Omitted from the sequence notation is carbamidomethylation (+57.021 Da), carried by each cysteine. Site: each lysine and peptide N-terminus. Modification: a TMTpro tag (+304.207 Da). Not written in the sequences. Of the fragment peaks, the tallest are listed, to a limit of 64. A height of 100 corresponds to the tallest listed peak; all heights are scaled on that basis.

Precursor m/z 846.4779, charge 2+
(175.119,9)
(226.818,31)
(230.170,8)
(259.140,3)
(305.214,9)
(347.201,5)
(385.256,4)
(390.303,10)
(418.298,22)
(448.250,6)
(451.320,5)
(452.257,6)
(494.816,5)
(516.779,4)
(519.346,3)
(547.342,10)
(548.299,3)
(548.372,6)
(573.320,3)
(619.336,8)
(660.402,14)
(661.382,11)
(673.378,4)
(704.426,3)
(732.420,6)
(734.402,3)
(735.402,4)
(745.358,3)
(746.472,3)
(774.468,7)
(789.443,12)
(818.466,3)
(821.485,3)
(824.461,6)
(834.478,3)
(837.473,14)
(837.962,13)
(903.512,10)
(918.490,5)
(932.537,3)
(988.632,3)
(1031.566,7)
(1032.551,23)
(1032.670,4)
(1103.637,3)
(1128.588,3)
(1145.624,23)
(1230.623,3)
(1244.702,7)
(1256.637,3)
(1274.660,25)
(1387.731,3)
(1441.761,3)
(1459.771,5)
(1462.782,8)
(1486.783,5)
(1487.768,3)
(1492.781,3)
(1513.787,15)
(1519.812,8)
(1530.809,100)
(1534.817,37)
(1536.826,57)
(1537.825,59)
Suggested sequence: IENLEELVTATR
Confidence: near certain, 99%
Mods: only the fixed ones | Formula: C67[13C]7H127N17[15N]2O25 | Calculated mass: 1690.9426 Da | Precursor error: -0.8 ppm | Share of listed intensity explained: 37% | Measured neutral mass: 1690.941 Da | Residues the ladder does not order: A10-T11
Peak identities:
* 175.119 = y1
* 347.201 = y3
* 448.250 = y4
* 660.402 = y6
* 789.443 = y7
* 918.490 = y8
* 1031.566 = y9
* 573.320 = y10 2+
* 1274.660 = y11
* 418.298 = b1
* 547.342 = b2
* 661.382 = b3
* 774.468 = b4
* 903.512 = b5
* 1032.551 = b6
* 1145.624 = b7
* 1244.702 = b8
* 259.140 = y2-NH3
* 1128.588 = y10-NH3
* 1256.637 = y11-H2O
* 390.303 = a1
* 519.346 = a2
* 746.472 = a4
* 837.473 = p-H2O 2+
* 837.962 = p-NH3 2+
* 305.214 = cleaved tag

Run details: Proteins were cut into peptides with trypsin. Measured on Orbitrap Fusion Lumos.